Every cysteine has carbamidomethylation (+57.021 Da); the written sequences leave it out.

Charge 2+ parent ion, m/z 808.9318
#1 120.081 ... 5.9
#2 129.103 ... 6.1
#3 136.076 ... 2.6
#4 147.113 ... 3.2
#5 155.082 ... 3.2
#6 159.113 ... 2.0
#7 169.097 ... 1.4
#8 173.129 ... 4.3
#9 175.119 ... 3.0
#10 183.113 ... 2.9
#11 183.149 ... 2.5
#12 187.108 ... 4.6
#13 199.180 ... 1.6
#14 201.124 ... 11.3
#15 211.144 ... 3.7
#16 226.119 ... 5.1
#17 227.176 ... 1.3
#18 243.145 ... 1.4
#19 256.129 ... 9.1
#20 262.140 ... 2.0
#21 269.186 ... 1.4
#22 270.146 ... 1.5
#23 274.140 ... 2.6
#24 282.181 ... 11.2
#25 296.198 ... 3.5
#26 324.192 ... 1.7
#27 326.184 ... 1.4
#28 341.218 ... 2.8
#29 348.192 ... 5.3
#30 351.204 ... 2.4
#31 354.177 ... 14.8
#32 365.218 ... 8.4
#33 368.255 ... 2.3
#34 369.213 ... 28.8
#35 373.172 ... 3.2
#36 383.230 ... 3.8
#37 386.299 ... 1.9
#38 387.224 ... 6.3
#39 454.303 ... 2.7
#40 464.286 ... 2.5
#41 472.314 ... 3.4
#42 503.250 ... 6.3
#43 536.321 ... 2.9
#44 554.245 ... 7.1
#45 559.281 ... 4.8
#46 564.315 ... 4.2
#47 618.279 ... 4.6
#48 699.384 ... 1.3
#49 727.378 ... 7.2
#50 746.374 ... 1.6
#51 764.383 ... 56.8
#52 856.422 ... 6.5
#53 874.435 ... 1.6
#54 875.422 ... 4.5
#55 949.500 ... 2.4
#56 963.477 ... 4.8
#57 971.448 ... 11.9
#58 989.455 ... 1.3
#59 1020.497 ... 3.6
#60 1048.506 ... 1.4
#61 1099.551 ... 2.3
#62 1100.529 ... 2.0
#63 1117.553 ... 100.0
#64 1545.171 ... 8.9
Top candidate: LSVSIPGAQPLYEDK
Estimated probability: 99%
Calculated monoisotopic mass: 1615.8457 Da | Precursor mass error: +2.0 ppm | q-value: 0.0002 | Measured neutral mass: 1615.849 Da | Order not fixed by the main ion series: L1-S2, V3-S4, A8-Q9, P10-L11, Y12-E13
Assignments: 129.103 is y1-H2O+; 136.076 is immonium Y; 147.113 is y1+; 155.082 is internal PG; 159.113 is internal SV-CO; 169.097 is internal SV-H2O; 173.129 is a2+; 183.113 is b2-H2O+; 183.149 is internal IP-CO; 187.108 is internal SV; 201.124 is b2+; 211.144 is internal IP; 226.119 is internal QP; 256.129 is internal SVS-H2O; 262.140 is y2+; 274.140 is internal SVS; 282.181 is b3-H2O+; 354.177 is internal PGAQ; 369.213 is b4-H2O+; 373.172 is y3-H2O+; 387.224 is b4+; 503.250 is internal PLYE; 554.245 is y4+; 559.281 is y10++; 564.315 is internal PGAQPL; 618.279 is internal PLYED; 746.374 is y6-H2O+; 764.383 is y6+; 874.435 is y7-H2O+; 875.422 is y7-NH3+; 963.477 is y8+; 1020.497 is y9+; 1099.551 is y10-H2O+; 1100.529 is y10-NH3+; 1117.553 is y10+

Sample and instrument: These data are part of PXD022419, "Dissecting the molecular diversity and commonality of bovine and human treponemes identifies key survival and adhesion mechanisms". Recorded for this sample: organism: Treponema phagedenis; material: cell pellet. Proteolysis: trypsin. Instrument of acquisition: Q Exactive.